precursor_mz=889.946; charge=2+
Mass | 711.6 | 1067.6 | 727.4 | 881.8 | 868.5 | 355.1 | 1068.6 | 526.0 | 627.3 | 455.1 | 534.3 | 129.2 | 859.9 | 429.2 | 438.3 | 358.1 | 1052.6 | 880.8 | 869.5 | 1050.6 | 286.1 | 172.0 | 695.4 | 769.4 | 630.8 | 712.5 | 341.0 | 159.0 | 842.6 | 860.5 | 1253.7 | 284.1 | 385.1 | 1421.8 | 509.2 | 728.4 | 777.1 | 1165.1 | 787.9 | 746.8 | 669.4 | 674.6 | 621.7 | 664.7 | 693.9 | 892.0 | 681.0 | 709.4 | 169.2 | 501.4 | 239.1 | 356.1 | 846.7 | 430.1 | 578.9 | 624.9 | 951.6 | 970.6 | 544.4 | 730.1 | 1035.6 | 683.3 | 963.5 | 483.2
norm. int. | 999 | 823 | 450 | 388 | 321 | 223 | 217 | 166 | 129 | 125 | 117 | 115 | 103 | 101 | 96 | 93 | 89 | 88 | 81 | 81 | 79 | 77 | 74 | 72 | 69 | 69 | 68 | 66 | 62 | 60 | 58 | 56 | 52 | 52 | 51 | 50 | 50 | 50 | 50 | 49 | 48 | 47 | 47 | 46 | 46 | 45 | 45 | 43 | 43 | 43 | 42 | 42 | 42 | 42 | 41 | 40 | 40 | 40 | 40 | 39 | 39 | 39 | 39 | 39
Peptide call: [Carbamyl]-QADPAWPKDPEVVQR
How sure: probable
Intensity explained: 68% | Backbone bonds with an ion: 9 of 14 | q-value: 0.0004 | Residues whose order the peaks leave open: A2-D3, P10-E11, V12-R15
Matched peaks: 159.0 imm(W), 172.0 b1, 286.1 y2-NH3, 341.0 b3-NH3, 358.1 b3, 385.1 y3-NH3, 438.3 b4-NH3, 455.1 b4, 483.2 y4-H2O, 501.4 y4, 509.2 b5-NH3, 526.0 b5, 534.3 y9^2, 627.3 y10^2, 695.4 b6-NH3, 709.4 y6-H2O, 711.6 y12^2, 727.4 y6, 728.4 y6 13C, 842.6 y7, 880.8 precursor-H2O^2, 881.8 precursor-NH3^2, 970.6 y8, 1035.6 b9-NH3, 1050.6 y9-NH3, 1052.6 b9, 1067.6 y9, 1068.6 y9 13C, 1253.7 y10, 1421.8 y12

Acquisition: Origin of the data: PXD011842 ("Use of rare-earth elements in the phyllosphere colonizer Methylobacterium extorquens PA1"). The sample was prepared from Methylorubrum extorquens PA1. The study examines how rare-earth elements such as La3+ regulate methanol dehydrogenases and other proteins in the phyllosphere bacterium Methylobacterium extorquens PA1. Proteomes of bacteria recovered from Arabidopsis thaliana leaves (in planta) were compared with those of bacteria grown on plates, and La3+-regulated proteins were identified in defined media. Sample details: strain: PA1; material: bacterial cells. For digestion, trypsin was used. Recorded with HCD fragmentation (instrument: Orbitrap Fusion). Expect fragment mass errors of up to 0.5 m/z.